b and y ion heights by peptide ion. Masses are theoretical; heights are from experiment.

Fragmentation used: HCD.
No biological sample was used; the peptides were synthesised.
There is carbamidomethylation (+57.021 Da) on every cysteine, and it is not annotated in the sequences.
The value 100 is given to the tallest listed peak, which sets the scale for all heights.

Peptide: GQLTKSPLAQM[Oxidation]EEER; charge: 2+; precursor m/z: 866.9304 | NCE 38
<peaks>
1) (175.1190 13.8) [y(1)]
2) (186.0873 100.0) [b(2)]
3) (299.1714 28.7) [b(3)]
4) (304.1616 16.2) [y(2)]
5) (400.2191 14.8) [b(4)]
6) (433.2041 8.9) [y(3)]
7) (559.7610 5.4) [y(9)(2+)]
8) (562.2467 6.8) [y(4)]
9) (603.2770 1.9) [y(10)(2+)]
10) (615.3461 16.5) [b(6)]
11) (709.2821 2.4) [y(5)]
12) (837.3407 4.2) [y(6)]
13) (908.3778 9.8) [y(7)]
14) (1021.4619 2.5) [y(8)]
15) (1118.5146 26.3) [y(9)]
16) (1205.5466 17.3) [y(10)]
17) (1333.6416 2.6) [y(11)]
18) (1434.6893 3.9) [y(12)]
</peaks>

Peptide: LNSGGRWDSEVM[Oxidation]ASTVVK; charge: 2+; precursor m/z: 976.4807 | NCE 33
<peaks>
1) (147.1128 68.0) [y(1)]
2) (246.1812 100.0) [y(2)]
3) (345.2496 19.0) [y(3)]
4) (446.2973 17.2) [y(4)]
5) (533.3293 26.6) [y(5)]
6) (601.2834 23.7) [b(11)(2+)]
7) (674.8011 83.4) [b(12)(2+)]
8) (710.3197 65.7) [b(13)(2+)]
9) (753.8357 18.3) [b(14)(2+)]
10) (886.4166 52.8) [b(8)]
11) (1066.5449 18.9) [y(10)]
12) (1102.4912 77.0) [b(10)]
13) (1201.5596 77.2) [b(11)]
</peaks>

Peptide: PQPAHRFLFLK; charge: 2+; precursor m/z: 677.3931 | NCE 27
<peaks>
1) (147.1128 9.1) [y(1)]
2) (226.1186 77.3) [b(2)]
3) (260.1969 5.9) [y(2)]
4) (394.2085 2.4) [b(4)]
5) (407.2653 5.0) [y(3)]
6) (474.2641 2.3) [b(8)(2+)]
7) (480.7925 0.9) [y(7)(2+)]
8) (516.3111 1.1) [y(8)(2+)]
9) (520.3494 0.9) [y(4)]
10) (531.2674 1.5) [b(5)]
11) (547.7983 14.3) [b(9)(2+)]
12) (564.8375 80.4) [y(9)(2+)]
13) (604.3404 19.4) [b(10)(2+)]
14) (628.8668 6.2) [y(10)(2+)]
15) (667.4178 1.4) [y(5)]
16) (687.3685 2.7) [b(6)]
17) (823.5189 2.2) [y(6)]
18) (947.5210 4.7) [b(8)]
19) (960.5778 4.7) [y(7)]
20) (1031.6149 3.3) [y(8)]
21) (1094.5894 5.7) [b(9)]
22) (1128.6676 100.0) [y(9)]
23) (1207.6735 5.8) [b(10)]
</peaks>